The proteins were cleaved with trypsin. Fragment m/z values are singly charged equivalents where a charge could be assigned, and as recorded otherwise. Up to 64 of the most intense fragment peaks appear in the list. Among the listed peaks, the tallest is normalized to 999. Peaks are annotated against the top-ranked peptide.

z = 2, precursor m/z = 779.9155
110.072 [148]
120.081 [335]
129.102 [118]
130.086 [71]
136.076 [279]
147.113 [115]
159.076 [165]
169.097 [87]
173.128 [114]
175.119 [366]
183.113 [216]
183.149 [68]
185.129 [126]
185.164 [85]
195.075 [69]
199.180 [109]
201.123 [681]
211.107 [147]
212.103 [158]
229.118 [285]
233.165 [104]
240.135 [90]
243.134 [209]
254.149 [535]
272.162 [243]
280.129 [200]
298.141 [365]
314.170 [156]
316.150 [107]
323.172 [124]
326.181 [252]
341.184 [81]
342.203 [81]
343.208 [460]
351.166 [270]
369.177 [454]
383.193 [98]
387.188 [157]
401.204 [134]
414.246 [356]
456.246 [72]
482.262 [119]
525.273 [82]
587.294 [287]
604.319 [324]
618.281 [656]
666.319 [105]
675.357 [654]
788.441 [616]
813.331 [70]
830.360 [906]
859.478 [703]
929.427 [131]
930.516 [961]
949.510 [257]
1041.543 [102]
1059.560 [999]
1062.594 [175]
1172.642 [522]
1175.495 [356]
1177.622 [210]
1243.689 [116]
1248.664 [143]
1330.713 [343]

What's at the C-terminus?
That is arginine (R).

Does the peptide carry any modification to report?
Reportable modification: yes; oxidation to kynurenine on W11.

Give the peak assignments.
SA internal	159.08
AP internal	169.10
y1	175.12
AL internal	185.13
a2	201.12
b2-H2O	211.11
b2	229.12
APA internal	240.14
LE internal	243.13
SAL-H2O internal	254.15
SAL internal	272.16
b3-H2O	298.14
ALE internal	314.17
b3	316.15
y3-NH3	326.18
y3	343.21
b4-H2O	369.18
b4	387.19
SALE internal	401.20
y4	414.25
b5-H2O	482.26
y5-NH3	587.29
y5	604.32
y6	675.36
y7	788.44
y8	859.48
y9	930.52
y10-H2O	1041.54
y10	1059.56
y11	1172.64
y12	1243.69
y13	1330.71

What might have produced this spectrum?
{"EVSALEAALAW[Trp->Kynurenin]APAR": "fairly high"}

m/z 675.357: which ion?
The ion y6 gives the peak at m/z 675.357; it corresponds to the last 6 residues (AWAPAR), charge 1+.

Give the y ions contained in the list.
y1, y3, y4, y5, y6, y7, y8, y9, y10, y11, y12 and y13.

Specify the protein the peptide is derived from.
Protein purity of essence isoform X1 (LOC118262946, A0A9R0DUV4, Spodoptera frugiperda), residues 5101 to 5115; the same sequence is also encoded elsewhere (other genes: 2).

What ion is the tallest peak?
m/z 1059.560 represents y10, namely the last 10 residues (EAALAWAPAR), charge 1+.